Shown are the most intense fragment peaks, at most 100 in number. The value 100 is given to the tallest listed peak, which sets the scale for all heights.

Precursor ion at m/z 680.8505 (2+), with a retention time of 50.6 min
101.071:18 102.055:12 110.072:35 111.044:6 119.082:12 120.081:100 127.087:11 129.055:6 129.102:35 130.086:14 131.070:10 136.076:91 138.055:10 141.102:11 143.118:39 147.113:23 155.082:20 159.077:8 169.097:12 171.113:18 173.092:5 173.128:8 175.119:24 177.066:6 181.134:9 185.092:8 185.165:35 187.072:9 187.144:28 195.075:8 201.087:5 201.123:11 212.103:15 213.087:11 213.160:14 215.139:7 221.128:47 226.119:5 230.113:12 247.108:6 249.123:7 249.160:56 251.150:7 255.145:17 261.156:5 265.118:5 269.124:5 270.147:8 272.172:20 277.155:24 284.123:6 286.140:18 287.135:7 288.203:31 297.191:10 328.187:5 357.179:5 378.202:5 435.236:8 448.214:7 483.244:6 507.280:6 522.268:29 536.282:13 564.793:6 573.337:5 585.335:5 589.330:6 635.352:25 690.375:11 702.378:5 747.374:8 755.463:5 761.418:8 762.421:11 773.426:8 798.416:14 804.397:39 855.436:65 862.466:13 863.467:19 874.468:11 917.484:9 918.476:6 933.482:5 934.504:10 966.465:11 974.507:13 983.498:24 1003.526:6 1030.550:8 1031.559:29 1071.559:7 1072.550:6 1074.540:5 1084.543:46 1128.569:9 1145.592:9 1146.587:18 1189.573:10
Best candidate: LYTQGYISYPR
Reliability: high
Mods: none
Elemental formula: C64H93N15O18
Theoretical neutral mass: 1359.6823 Da
Mass error: +3.0 ppm
Explained intensity: 31%
Backbone bonds with an ion: 9 of 10
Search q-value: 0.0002
Precursor neutral mass: 1359.686 Da
Order not shown by the fragments: L1-Y2
Peak identities:
mz,ion
101.071,imm(Q)
136.076,imm(Y)
175.119,y1
249.160,a2
255.145,y2-NH3
269.124,int TQG-H2O
272.172,y2
277.155,b2
287.135,int TQG
378.202,b3
435.236,y3
483.244,y8-H2O²⁺
522.268,y4
635.352,y5
798.416,y6
855.436,y7
966.465,y8-NH3
983.498,y8
1084.543,y9
Further peaks fit a co-eluting peptide: VIDPATATSVDLR (2+), giving b2 213.160, y2 288.203, b3 328.187, y5 589.330, y6 690.375, y7 761.418, y8 862.466, y10 1030.550

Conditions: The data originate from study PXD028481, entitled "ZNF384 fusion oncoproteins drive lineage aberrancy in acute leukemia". Organism(s): Homo sapiens. Cleavage enzyme: trypsin. MS2 spectra: HCD, acquired on Q Exactive.